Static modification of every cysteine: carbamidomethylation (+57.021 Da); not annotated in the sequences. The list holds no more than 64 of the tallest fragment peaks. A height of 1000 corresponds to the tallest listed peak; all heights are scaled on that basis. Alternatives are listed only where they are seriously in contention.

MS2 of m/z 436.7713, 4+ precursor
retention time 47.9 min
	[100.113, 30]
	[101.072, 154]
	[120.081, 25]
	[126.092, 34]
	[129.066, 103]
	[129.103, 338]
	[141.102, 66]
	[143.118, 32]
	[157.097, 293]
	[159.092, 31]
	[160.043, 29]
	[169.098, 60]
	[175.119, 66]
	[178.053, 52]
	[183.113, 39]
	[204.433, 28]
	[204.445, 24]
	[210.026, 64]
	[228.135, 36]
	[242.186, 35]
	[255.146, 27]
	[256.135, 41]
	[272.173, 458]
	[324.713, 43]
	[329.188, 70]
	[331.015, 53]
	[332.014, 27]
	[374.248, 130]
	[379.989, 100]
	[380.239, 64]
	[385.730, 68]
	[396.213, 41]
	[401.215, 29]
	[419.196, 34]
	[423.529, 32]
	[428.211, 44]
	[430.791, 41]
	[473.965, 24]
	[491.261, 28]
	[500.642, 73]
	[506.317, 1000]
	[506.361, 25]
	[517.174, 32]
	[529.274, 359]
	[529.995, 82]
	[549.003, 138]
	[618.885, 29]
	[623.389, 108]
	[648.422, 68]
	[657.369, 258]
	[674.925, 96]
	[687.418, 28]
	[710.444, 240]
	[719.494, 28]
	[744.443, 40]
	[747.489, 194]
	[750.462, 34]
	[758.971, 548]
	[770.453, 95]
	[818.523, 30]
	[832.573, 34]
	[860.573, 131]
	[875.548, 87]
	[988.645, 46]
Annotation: y1 +R (175.119), y2 +P (272.173), y3 +E (401.215), y4 +Q (529.274), y5 +K (657.369), y5++ (329.188), y6 +I (770.453), y6++ (385.730), y11++ (674.925), y12++ +A (710.444), y12+++ (473.965), y13++ +P (758.971), y13+++ (506.317), y13++++ (379.989), y14+++ +A (529.995), y15+++ +G (549.003), b2 +VG (157.097), b3 +A (228.135), b9 (875.548), y2-NH3 (255.146), y4-H2O++ (256.135), y13-NH3++ (750.462), a2 (129.103), internal GA (129.066), internal AP-CO (141.102), internal AP (169.098), internal IK (242.186), internal PALRPL (648.422), immonium Q (101.072), y13++++ isotope (380.239)
Candidate peptides: {"VGAPALRPLVIKQEPR": 0.99}
Formula: C79H138N24O20; Mass error: +2.4 ppm; Matched intensity: 75%; Bonds covered: 12 of 15; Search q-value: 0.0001; From protein: CCAAT/enhancer-binding protein alpha (CEBPA, P49715); Precursor neutral mass: 1743.056 Da

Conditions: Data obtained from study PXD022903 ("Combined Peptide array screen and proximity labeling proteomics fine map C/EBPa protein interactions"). The biological source of the sample is Homo sapiens. Conditions of this sample: strain: NB4; material: cells; extract: neutravidin pulldown of biotinylated proteins; method: BioID, label-free DDA, Q Exactive HF-X. Digestion protease: trypsin. Fragmentation = HCD.